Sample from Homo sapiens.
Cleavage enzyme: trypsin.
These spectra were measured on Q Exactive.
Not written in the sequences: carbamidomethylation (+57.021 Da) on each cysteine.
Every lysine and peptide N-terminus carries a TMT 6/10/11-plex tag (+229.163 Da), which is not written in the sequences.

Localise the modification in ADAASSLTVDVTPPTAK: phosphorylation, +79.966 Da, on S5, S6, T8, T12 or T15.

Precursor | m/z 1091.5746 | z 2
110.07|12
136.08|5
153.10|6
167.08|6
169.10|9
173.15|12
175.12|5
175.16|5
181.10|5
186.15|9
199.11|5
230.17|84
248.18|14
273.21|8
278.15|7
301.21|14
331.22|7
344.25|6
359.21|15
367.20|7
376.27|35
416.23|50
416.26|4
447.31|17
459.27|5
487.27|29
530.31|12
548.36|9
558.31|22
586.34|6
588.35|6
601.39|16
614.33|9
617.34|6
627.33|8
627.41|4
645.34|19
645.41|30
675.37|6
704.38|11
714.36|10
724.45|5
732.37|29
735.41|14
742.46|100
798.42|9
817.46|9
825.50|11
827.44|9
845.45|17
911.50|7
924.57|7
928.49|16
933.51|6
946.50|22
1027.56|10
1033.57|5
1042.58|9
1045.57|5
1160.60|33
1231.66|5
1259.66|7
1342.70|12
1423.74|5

The answer is T12, corresponding to ADAASSLTVDVT[Phospho]PPTAK. The ion evidence from y3 at 548.36, y4 at 645.41 and y5 at 742.46 matches a modified T12 and not a modification on T15. The site that agrees with b8 at 946.50, b10 at 1160.60 and b11 at 1259.66 is T12 and not T8. Ion(s) b6 at 732.37, b8 at 946.50 and b10 at 1160.60: match for T12, no match for S6.

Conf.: 0.99
Fragment assignments:
y1 376.27
y2 447.31
y3 548.36
y4 645.41
y5 742.46
b1 301.21
b2 416.23
b3 487.27
b4 558.31
b5 645.34
b6 732.37
b7 845.45
b8 946.50
b9 1045.57
b10 1160.60
b11 1259.66
y4-H2O 627.41
y5-H2O 724.45
y6-H3PO4 825.50
y7-H3PO4 924.57
b5-H2O 627.33
b6-H2O 714.36
b7-H2O 827.44
b8-H2O 928.49
b9-H2O 1027.56
b12-H3PO4 1342.70
a1 273.21
a3 459.27
a4 530.31
a5 617.34
a6 704.38
a7 817.46
a11 1231.66
parent-H3PO4 2+ 1042.58
int PT-H2O 181.10
int PT 199.11
int PPTA 367.20
tag ion 230.17